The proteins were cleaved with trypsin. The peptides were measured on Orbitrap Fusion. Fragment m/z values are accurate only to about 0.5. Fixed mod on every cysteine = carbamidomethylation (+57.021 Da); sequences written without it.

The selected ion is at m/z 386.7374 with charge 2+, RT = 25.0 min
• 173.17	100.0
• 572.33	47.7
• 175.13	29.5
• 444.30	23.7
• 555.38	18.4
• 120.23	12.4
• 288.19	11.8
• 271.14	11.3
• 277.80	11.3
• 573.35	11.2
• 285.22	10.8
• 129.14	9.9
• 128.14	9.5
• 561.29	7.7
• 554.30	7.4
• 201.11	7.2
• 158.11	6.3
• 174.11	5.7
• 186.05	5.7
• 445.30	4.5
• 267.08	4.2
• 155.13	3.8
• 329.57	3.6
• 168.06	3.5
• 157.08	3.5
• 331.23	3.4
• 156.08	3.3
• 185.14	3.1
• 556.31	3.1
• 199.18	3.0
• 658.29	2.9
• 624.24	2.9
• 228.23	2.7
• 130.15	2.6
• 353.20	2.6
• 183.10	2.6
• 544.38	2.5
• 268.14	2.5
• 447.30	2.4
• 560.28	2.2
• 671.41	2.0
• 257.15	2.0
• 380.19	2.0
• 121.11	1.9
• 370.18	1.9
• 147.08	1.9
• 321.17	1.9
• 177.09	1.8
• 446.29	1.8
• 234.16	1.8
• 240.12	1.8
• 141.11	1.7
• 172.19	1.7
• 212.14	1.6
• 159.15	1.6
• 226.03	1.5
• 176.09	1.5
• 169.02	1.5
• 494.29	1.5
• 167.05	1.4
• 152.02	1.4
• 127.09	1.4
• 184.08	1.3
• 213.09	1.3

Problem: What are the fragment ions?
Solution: y(1)-H2O (157.08) | y(1)-NH3 (158.11) | a(2) (173.17) | y(1) (175.13) | b(2)-H2O (183.10) | b(2) (201.11) | y(2)-NH3 (271.14) | y(2) (288.19) | y(4) (444.30) | y(4) iso1 (445.30) | y(5)-H2O (554.30) | y(5)-NH3 (555.38) | y(5)-NH3 iso1 (556.31) | y(5) (572.33) | y(5) iso1 (573.35)

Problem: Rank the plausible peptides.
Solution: TVQGVIR
Certainty: 0.99
Other candidates: none

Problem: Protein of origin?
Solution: thioredoxin-dependent peroxiredoxin (MSMEG_4753, A0R1H3), residues 118 to 124.

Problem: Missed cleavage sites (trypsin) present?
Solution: Missed sites: 0.

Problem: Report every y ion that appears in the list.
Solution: y1, y2, y4 and y5.